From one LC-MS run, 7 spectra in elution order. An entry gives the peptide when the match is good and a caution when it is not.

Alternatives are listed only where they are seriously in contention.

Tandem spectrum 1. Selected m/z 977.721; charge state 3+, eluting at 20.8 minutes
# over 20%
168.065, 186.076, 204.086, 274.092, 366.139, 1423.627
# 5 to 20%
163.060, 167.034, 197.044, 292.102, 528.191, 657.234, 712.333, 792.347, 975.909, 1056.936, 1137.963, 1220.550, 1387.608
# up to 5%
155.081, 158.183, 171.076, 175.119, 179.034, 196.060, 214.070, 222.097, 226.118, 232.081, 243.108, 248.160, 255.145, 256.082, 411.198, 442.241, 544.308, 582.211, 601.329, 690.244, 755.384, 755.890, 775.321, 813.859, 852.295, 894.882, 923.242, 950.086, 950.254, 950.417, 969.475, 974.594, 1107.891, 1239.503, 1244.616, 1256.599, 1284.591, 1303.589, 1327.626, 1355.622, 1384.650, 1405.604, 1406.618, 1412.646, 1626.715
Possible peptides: {"N[Glycan:HexNAc3Hex5NeuAc1]QSVPLSC[Carbamidomethyl]C[Carbamidomethyl]R": "90%"}
Peaks accounted for:
175.119: y1 +R
582.211: y4 +SC[Carbamidomethyl]C[Carbamidomethyl]
792.347: y6 +PL
243.108: b2 +NQ
775.321: y6-NH3
411.198: b4-H2O
168.065: HexNAc-2H2O oxonium
186.076: HexNAc-H2O oxonium
204.086: HexNAc oxonium
274.092: NeuAc-H2O oxonium
292.102: NeuAc oxonium
366.139: HexHexNAc oxonium
528.191: Hex2HexNAc oxonium
657.234: HexHexNAcNeuAc oxonium
712.333: Y1^2+
813.859: Y2^2+
894.882: Y3^2+
975.909: Y4^2+
1056.936: Y5^2+
1220.550: Y0
1423.627: Y1
1626.715: Y2

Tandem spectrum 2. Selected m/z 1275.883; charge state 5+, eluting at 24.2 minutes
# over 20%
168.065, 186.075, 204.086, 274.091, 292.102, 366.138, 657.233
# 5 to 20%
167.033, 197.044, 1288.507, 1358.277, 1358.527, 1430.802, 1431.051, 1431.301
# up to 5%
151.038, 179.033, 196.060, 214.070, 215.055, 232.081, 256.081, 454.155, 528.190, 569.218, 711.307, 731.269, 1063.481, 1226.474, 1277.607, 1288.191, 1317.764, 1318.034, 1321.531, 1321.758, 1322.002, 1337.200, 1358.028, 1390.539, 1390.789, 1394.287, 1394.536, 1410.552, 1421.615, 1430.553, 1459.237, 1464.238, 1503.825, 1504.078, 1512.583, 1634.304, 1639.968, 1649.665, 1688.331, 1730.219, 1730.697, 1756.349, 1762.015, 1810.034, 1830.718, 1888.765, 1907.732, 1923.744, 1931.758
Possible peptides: no peptide assigned

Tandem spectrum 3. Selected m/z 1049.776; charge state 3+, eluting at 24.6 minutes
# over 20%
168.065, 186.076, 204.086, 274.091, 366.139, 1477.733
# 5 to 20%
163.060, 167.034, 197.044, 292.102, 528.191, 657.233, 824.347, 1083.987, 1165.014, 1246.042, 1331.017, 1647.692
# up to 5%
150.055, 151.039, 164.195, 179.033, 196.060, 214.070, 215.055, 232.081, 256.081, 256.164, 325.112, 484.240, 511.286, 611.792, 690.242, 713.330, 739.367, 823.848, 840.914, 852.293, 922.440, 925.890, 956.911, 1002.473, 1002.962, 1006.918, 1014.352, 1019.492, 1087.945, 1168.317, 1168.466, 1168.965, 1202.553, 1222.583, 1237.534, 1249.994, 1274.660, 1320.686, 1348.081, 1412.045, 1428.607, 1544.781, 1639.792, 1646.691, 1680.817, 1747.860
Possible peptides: {"AAIPSALDTN[Glycan:HexNAc3Hex6NeuAc1]SSK": "90%"}
Peaks accounted for:
922.440: y9
1019.492: y10 +P
256.164: b3 +AAI
511.286: b6 +PSA
1002.473: y10-NH3
168.065: HexNAc-2H2O oxonium
186.076: HexNAc-H2O oxonium
204.086: HexNAc oxonium
274.091: NeuAc-H2O oxonium
292.102: NeuAc oxonium
366.139: HexHexNAc oxonium
528.191: Hex2HexNAc oxonium
657.233: HexHexNAcNeuAc oxonium
739.367: Y1^2+
840.914: Y2^2+
1002.962: Y4^2+
1083.987: Y5^2+
1274.660: Y0
1477.733: Y1
1680.817: Y2
484.240: internal PSALD

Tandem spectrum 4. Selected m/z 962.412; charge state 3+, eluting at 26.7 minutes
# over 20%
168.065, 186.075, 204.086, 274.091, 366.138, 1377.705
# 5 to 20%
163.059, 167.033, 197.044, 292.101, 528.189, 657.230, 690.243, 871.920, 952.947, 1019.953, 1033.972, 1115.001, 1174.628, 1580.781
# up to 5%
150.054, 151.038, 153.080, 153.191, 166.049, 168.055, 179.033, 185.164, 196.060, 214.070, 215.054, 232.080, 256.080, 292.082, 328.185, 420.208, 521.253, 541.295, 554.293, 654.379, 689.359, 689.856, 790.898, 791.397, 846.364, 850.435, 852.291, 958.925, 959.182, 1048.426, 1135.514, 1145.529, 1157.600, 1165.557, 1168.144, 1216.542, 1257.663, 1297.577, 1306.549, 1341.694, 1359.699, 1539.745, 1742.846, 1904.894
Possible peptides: {"IVDVN[Glycan:HexNAc3Hex5NeuAc1]LTSEGK": "90%"}
Peaks accounted for:
420.208: y4
521.253: y5 +T
328.185: b3 +IVD
541.295: b5 +VN
654.379: b6 +L
185.164: a2
168.065: HexNAc-2H2O oxonium
186.075: HexNAc-H2O oxonium
204.086: HexNAc oxonium
274.091: NeuAc-H2O oxonium
292.101: NeuAc oxonium
366.138: HexHexNAc oxonium
528.189: Hex2HexNAc oxonium
657.230: HexHexNAcNeuAc oxonium
689.359: Y1^2+
790.898: Y2^2+
871.920: Y3^2+
952.947: Y4^2+
1033.972: Y5^2+
1174.628: Y0
1377.705: Y1
1580.781: Y2
1742.846: Y3
1904.894: Y4
689.856: Y1^2+ isotope
791.397: Y2^2+ isotope

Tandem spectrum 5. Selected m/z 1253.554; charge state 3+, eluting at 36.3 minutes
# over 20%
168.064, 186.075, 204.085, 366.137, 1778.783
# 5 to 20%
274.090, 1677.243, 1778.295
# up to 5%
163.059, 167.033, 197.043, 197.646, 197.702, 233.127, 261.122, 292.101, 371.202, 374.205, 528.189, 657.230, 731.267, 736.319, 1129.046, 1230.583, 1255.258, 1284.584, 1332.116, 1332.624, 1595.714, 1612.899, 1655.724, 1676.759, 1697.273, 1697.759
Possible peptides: none found

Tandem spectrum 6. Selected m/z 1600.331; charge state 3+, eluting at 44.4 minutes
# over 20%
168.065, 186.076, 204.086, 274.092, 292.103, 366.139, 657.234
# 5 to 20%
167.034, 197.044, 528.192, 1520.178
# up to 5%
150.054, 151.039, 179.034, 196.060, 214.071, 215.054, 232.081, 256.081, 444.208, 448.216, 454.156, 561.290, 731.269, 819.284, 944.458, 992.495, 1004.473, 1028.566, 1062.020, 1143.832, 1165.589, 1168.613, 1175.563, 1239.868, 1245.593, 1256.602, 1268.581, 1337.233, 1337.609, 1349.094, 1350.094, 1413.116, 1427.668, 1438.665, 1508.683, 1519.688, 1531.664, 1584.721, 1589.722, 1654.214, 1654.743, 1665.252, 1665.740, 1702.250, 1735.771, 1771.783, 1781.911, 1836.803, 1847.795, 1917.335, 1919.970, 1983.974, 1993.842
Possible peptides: none found

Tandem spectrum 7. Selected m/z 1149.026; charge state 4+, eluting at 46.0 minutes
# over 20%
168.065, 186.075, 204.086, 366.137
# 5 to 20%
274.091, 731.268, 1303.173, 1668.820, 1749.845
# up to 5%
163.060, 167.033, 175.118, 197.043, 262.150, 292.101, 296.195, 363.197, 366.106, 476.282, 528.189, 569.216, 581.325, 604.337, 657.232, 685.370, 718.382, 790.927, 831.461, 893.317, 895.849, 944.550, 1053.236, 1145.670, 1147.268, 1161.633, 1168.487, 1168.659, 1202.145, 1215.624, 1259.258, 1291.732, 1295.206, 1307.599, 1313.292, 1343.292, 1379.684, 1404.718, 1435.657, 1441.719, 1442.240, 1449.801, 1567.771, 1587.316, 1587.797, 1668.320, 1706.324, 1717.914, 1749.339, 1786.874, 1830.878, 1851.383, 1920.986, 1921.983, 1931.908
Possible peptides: {"LSLLEEPGNGTFTVILNQLTSR with an N-glycan of about 2191 Da, composition not settled": "90%"}
Peaks accounted for:
175.118: y1 +R
262.150: y2 +S
363.197: y3 +T
476.282: y4 +L
604.337: y5 +Q
718.382: y6 +N
831.461: y7 +L
944.550: y8 +I
1291.732: y11 +FTV
1449.801: y13 +GT
1717.914: y16 +PGN
685.370: b6
296.195: b3-H2O
1441.719: b14-NH3
168.065: HexNAc-2H2O oxonium
186.075: HexNAc-H2O oxonium
204.086: HexNAc oxonium
366.137: HexHexNAc oxonium
528.189: Hex2HexNAc oxonium
1303.173: Y1^2+
1404.718: Y2^2+

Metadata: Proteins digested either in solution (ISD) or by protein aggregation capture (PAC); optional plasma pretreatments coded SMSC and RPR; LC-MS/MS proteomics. The peptides result from digestion with trypsin. The method of fragmentation was HCD.